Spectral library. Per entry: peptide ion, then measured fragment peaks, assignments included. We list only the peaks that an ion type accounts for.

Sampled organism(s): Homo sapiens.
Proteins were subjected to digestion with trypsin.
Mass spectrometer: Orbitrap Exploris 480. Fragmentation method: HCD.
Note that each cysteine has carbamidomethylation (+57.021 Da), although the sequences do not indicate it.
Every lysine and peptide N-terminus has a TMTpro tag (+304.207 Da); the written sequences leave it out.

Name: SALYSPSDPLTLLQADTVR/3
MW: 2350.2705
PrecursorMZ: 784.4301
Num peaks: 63
136.075 531 immonium Y
157.097 120 int(SP-CO)
158.092 44 y1-NH3
167.081 61 int(SP-H2O)
173.128 36 int(TV-CO)
175.119 290 y1
183.149 327 int(PL-CO)
185.092 154 int(SP)
187.144 80 int(LT-CO)
197.128 32 int(LT-H2O)
201.123 39 int(TV)
211.144 160 int(PL)
213.087 54 int(DP)
215.138 101 int(LT)
233.092 35 int(YS-H2O)
242.150 54 int(LQ)
251.102 33 int(YS)
257.161 30 y2-NH3
274.187 55 y2
282.108 276 int(PSD-H2O)
294.181 371 int(PLT-H2O)
300.118 415 int(PSD)
305.214 125 tag ion
312.191 201 int(PLT)
326.171 34 int(DPL)
357.223 31 y3-H2O
375.234 350 y3
387.150 122 int(SPSD)
392.246 113 b1
397.171 48 int(PSDP)
425.276 47 int(PLTL)
435.288 43 a2
463.283 401 b2
473.235 35 y4-NH3
490.261 139 y4
510.255 38 int(PSDPL)
548.371 123 a3
561.298 283 y5
576.366 999 b3
604.852 43 y11-H2O 2+
613.856 39 y11 2+
671.347 57 y6-H2O
672.329 60 y6-NH3
689.357 603 y6
711.435 165 a4
739.429 926 b4
798.466 100 a5
802.440 801 y7
808.451 265 b5-H2O
826.461 992 b5
915.524 556 y8
998.562 46 y9-H2O
999.543 35 y9-NH3
1010.547 88 b7
1016.572 778 y9
1107.563 83 b8-H2O
1125.573 636 b8
1129.657 234 y10
1208.693 51 y11-H2O
1226.709 764 y11
1341.738 84 y12
1428.772 85 y13
1525.820 95 y14
Probability: 99%

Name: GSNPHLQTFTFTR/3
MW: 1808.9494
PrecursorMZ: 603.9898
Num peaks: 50
110.071 234 immonium H
112.087 28 immonium R-NH3
120.081 130 immonium F
158.092 44 y1-NH3
175.119 241 y1
207.124 130 int(PH-CO)
212.103 25 int(NP)
221.128 29 int(TF-CO)
223.155 19 int(HL-CO)
235.118 110 int(PH)
242.150 26 int(LQ)
249.123 33 int(TF)
251.150 17 int(HL)
259.140 44 y2-NH3
276.166 31 y2
305.214 119 tag ion
362.236 47 b1
390.702 37 b5-NH3 2+
399.214 169 b5 2+
406.208 17 y3-NH3
423.235 30 y3
431.257 32 b2-H2O
449.267 94 b2
455.757 26 b6 2+
519.785 44 b7 2+
524.282 43 y4
535.316 67 a3
561.303 50 b8-H2O 2+
563.310 999 b3
570.308 20 b8 2+
575.804 55 y9 2+
597.987 19 prec-H2O 3+
624.330 50 y10 2+
660.362 87 b4
671.350 98 y5
685.359 27 b10-H2O 2+
754.389 26 y6-H2O
769.428 19 a5
772.397 257 y6
797.419 27 b5
882.443 77 y7-H2O
883.429 82 y7-NH3
900.456 475 y7
995.532 30 y8-H2O
996.521 19 y8-NH3
1013.540 572 y8
1150.599 150 y9
1230.634 18 y10-NH3
1247.650 147 y10
1361.694 17 y11
Probability: 99%

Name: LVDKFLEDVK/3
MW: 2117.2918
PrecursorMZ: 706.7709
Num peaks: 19
120.081 657 immonium F
305.214 918 tag ion
390.303 280 a1
418.298 726 b1
451.319 999 y1
517.366 456 b2
550.386 564 y2
632.393 906 b3
662.929 117 b6 2+
665.412 216 y3
727.448 98 b7 2+
743.958 868 y7 2+
784.960 399 b8 2+
794.456 291 y4
801.471 285 y8 2+
834.493 140 b9 2+
851.005 155 y9 2+
907.543 343 y5
1054.605 180 y6
Probability: 99%